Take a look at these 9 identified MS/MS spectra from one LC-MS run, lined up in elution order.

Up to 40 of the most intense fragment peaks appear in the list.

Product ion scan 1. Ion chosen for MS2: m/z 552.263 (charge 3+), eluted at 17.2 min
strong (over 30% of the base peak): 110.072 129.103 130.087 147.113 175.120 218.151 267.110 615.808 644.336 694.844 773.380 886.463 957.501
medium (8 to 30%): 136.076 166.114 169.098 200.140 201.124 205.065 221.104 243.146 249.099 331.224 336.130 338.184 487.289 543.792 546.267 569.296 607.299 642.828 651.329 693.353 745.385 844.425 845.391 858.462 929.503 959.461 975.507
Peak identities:
175.120 → y1
331.224 → y2
166.114 → y2 2+
615.808 → y11 2+
651.329 → y12 2+
694.844 → y13 2+
267.110 → b2
607.299 → y11-NH3 2+
249.099 → b2-H2O
336.130 → b3-H2O
546.267 → prec-H2O 3+
110.072 → immonium H
Proposed peptide: EHSAPASLEEASDRR, probability 90%
Neutral mass: 1653.767 Da

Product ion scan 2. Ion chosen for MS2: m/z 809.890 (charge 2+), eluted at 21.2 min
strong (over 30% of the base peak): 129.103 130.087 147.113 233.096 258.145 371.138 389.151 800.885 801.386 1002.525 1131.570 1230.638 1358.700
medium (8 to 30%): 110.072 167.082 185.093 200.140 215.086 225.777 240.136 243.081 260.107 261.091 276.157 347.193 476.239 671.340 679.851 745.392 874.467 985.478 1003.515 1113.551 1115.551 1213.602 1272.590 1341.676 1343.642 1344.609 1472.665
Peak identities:
147.113 → y1
276.157 → y2
347.193 → y3
476.239 → y4
874.467 → y7
1002.525 → y8
1131.570 → y9
1230.638 → y10
1358.700 → y11
679.851 → y11 2+
261.091 → b2
389.151 → b3
1272.590 → b10
1343.642 → b11
1472.665 → b12
129.103 → y1-H2O
130.087 → y1-NH3
258.145 → y2-H2O
1113.551 → y9-H2O
1213.602 → y10-NH3
1341.676 → y11-NH3
671.340 → y11-NH3 2+
243.081 → b2-H2O
371.138 → b3-H2O
233.096 → a2
800.885 → prec-H2O 2+
801.386 → prec-NH3 2+
260.107 → int. MQ
Proposed peptide: EMQVEQERIEAEK, probability 99%
Neutral mass: 1617.765 Da

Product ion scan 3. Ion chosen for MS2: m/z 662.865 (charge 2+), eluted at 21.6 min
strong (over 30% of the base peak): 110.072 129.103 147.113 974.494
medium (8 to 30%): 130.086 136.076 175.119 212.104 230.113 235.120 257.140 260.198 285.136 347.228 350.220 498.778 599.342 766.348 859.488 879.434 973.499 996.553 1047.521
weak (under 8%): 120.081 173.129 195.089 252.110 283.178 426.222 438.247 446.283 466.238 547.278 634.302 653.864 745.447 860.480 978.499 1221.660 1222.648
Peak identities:
147.113 → y1
260.198 → y2
347.228 → y3
745.447 → y7
859.488 → y8
996.553 → y9
498.778 → y9 2+
230.113 → b3
466.238 → b5
766.348 → b8
879.434 → b9
978.499 → b10
129.103 → y1-H2O
130.086 → y1-NH3
212.104 → b3-H2O
1047.521 → b11-H2O
438.247 → a5
653.864 → prec-H2O 2+
252.110 → int. HN
110.072 → immonium H
Proposed peptide: AGTVHNEGLVSIK, probability 99%
Neutral mass: 1323.715 Da

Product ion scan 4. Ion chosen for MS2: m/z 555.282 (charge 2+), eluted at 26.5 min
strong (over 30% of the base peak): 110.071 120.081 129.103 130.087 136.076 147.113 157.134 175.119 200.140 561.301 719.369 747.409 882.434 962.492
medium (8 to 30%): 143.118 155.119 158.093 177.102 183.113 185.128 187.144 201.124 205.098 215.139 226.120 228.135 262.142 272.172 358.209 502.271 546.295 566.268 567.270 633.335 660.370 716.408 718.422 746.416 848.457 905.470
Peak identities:
175.119 → y1
561.301 → y5
719.369 → y7
882.434 → y8
228.135 → b2
158.093 → y1-NH3
200.140 → a2
136.076 → immonium Y
Proposed peptide: NLYGTGSLER, probability 90%
Neutral mass: 1108.549 Da

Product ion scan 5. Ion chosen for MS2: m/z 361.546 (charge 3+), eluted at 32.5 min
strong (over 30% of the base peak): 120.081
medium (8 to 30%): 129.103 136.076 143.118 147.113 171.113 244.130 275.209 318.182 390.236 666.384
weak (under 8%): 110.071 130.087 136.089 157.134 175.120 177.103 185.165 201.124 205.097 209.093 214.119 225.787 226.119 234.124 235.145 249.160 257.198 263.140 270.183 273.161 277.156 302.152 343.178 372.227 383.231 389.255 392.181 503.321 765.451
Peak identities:
147.113 → y1
275.209 → y2
390.236 → y3
503.321 → y4
666.384 → y5
765.451 → y6
383.231 → y6 2+
205.097 → b2
318.182 → b3
129.103 → y1-H2O
130.087 → y1-NH3
257.198 → y2-H2O
372.227 → y3-H2O
177.103 → a2
143.118 → int. GL-CO
171.113 → int. GL
235.145 → int. VY-CO
244.130 → int. DK
249.160 → int. YI-CO
263.140 → int. VY
270.183 → int. GLV
277.156 → int. YI
392.181 → int. YID
120.081 → immonium F
136.076 → immonium Y
Proposed peptide: FGLVYIDKK, probability 99%
Neutral mass: 1081.616 Da

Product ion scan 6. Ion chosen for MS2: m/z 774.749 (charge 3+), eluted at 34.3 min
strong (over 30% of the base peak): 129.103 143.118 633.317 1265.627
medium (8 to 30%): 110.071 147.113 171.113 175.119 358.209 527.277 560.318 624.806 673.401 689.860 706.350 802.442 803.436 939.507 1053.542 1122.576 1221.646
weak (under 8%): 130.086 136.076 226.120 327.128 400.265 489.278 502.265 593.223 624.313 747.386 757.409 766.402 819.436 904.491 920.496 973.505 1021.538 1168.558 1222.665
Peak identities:
147.113 → y1
358.209 → y3
502.265 → y5
706.350 → y7
819.436 → y8
920.496 → y9
1021.538 → y10
1122.576 → y11
1221.646 → y12
973.505 → b9
939.507 → b18 2+
129.103 → y1-H2O
130.086 → y1-NH3
Proposed peptide: SVTDKPTMIKVTTTIGFGSPNK, probability 99%
Neutral mass: 2321.225 Da
Probably mixed in: GLLPDNHELAATAAR (2+, m/z 774.91): b2 171.113, y1 175.119, y5 489.278, y6 560.318, y7 673.401, y8 802.442, y10 1053.542, y12 1265.627

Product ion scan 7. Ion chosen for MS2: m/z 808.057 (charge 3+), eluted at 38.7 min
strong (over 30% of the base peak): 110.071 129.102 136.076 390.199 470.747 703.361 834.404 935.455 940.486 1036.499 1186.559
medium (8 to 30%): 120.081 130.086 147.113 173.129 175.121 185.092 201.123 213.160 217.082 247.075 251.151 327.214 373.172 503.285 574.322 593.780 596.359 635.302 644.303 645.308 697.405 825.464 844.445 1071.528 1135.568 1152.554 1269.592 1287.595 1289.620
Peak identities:
147.113 → y1
390.199 → y3
503.285 → y4
574.322 → y5
703.361 → y6
834.404 → y7
935.455 → y8
1036.499 → y9
1135.568 → y10
327.214 → b3
596.359 → b6
697.405 → b7
825.464 → b9
940.486 → b10
470.747 → b10 2+
1071.528 → b11
1186.559 → b12
593.780 → b12 2+
1287.595 → b13
644.303 → b13 2+
129.102 → y1-H2O
130.086 → y1-NH3
373.172 → y3-NH3
1269.592 → b13-H2O
635.302 → b13-H2O 2+
173.129 → int. TV-CO
201.123 → int. TV
217.082 → int. DT
247.075 → int. DM
Proposed peptide: IGRPATTGADMDTVTTMEAINEK, probability 99%
Neutral mass: 2421.149 Da

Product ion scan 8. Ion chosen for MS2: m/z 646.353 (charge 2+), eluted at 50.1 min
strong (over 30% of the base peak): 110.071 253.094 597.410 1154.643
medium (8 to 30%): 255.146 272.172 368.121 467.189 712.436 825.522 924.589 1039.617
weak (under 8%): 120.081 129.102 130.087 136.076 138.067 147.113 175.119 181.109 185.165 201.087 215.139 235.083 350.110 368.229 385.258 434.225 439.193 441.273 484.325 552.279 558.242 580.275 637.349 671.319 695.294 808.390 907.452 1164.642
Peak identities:
175.119 → y1
272.172 → y2
385.258 → y3
484.325 → y4
597.410 → y5
712.436 → y6
825.522 → y7
924.589 → y8
1039.617 → y9
1154.643 → y10
253.094 → b2
368.121 → b3
467.189 → b4
580.275 → b5
695.294 → b6
808.390 → b7
907.452 → b8
255.146 → y2-NH3
368.229 → y3-NH3
235.083 → b2-H2O
350.110 → b3-H2O
439.193 → a4
552.279 → a5
637.349 → prec-H2O 2+
441.273 → int. VIDL
110.071 → immonium H
Proposed peptide: HDDVIDLVIPR, probability 99%
Neutral mass: 1290.691 Da

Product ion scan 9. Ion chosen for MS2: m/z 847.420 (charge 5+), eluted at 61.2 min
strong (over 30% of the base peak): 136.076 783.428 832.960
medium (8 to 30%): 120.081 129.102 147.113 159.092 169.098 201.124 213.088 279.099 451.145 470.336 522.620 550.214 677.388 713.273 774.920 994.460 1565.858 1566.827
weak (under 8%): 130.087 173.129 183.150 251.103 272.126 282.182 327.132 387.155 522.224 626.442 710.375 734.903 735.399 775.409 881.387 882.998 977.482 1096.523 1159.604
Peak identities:
147.113 → y1
470.336 → y4
626.442 → y5
677.388 → y11 2+
734.903 → y12 2+
1565.858 → y13
783.428 → y13 2+
522.620 → y13 3+
832.960 → y14 2+
279.099 → b2
451.145 → b4
550.214 → b5
713.273 → b6
994.460 → b9
129.102 → y1-H2O
130.087 → y1-NH3
774.920 → y13-NH3 2+
251.103 → a2
522.224 → a5
169.098 → int. PA
173.129 → int. TV-CO
201.124 → int. TV
213.088 → int. DP
272.126 → int. GDV
282.182 → int. PAL
387.155 → int. DGDV
136.076 → immonium Y
159.092 → immonium W
735.399 → y12 2+ iso1
Proposed peptide: YDGDVYPALYEEAWKDPLNETVVPDGYQEHLRPLLK, probability 90%
Neutral mass: 4232.064 Da

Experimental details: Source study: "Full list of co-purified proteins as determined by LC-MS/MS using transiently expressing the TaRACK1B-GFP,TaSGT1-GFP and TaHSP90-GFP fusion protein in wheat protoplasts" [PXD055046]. The sample under study is from Triticum aestivum. The sample: material: protoplasts; genotype: transient expression of TaSGT1-GFP; treatment: bait TaSGT1-GFP; time: 16 h after transfection; extract: immunoprecipitation eluate. Enzyme: trypsin. Ion dissociation was performed by HCD.